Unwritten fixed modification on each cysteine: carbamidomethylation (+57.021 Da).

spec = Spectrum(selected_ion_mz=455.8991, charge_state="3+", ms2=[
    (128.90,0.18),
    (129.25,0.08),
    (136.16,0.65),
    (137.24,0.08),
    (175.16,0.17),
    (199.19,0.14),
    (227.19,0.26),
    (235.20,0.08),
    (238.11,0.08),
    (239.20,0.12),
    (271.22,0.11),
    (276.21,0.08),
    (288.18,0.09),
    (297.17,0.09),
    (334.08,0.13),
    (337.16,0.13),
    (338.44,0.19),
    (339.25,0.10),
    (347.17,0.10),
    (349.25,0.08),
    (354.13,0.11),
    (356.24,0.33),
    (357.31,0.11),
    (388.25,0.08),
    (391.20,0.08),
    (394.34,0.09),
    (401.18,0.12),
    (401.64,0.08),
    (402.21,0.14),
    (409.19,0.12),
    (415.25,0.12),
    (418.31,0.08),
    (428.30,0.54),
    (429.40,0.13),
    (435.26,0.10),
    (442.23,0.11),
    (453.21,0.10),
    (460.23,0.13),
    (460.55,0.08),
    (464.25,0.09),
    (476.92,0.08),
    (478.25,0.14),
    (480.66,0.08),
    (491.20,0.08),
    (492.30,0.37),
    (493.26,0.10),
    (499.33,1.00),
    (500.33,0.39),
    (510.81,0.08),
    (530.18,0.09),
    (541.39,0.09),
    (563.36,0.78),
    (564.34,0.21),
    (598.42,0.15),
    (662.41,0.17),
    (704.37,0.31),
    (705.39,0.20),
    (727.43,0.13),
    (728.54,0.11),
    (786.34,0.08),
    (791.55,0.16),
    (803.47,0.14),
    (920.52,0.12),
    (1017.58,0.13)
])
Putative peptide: YGKPEEVAGM[Oxidation]IR
Match confidence: 99%
Elemental formula: C59H96N16O19S
Theoretical neutral mass: 1364.6758 Da
Mass error: -0.3 ppm
Share of listed intensity explained: 43%
Bonds covered: 8 of 11
Source protein: 3-oxoacyl-[acyl-carrier-protein] reductase (Tery_3438, Q10YZ3)
Protein positions: 219-230
Order not fixed by the main ion series: Y1-K3, M10-I11
Identified fragments: 136.16: imm Y; 175.16: y1; 271.22: y2-NH3; 288.18: y2 or b5++; 349.25: b3; 402.21: b7++; 418.31: a4 or y3-NH3; 428.30: b4-H2O; 429.40: b4-H2O M+1; 435.26: y3; 492.30: y4; 493.26: y4 M+1; 563.36: y5; 564.34: y5 M+1; 662.41: y6; 704.37: b6; 786.34: b7-NH3; 791.55: y7; 803.47: b7; 920.52: y8; 1017.58: y9

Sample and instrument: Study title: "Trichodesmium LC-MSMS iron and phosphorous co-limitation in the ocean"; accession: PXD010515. The sample was obtained from Trichodesmium erythraeum IMS101. Proteins were proteolysed with trypsin. Instrument for these spectra: Orbitrap Fusion. Fragment m/z values are accurate only to about 0.5.